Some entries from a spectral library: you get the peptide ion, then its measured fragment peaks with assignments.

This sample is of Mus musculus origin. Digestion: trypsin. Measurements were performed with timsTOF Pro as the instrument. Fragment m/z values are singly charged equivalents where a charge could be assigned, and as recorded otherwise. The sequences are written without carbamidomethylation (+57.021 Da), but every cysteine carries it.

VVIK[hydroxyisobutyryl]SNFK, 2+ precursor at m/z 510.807
312.226;2 <b3> | 328.223;2 <int. IK[hydroxyisobutyryl]> | 462.277;2 | 495.258;10 <y4> | 498.365;2 <a4> | 526.360;2 <b4> |
563.280;1 <int. K[hydroxyisobutyryl]SNF> | 573.358;1 | 613.388;1 <b5> | 677.373;2 | 689.901;1 | 692.364;2 <y5-NH3> |
694.380;1 | 709.385;29 <y5> | 805.456;2 <y6-NH3> | 818.482;2 | 819.480;4 | 822.472;100 <y6> |
837.436;2 | 874.506;3 <b7> | 908.464;1 | 910.451;3 | 921.537;7 <y7> | 921.547;4 |
1002.588;6 | 1003.504;1 | 1020.545;7 | 1020.608;33 <prec> | 1022.542;4
Match probability: 0.90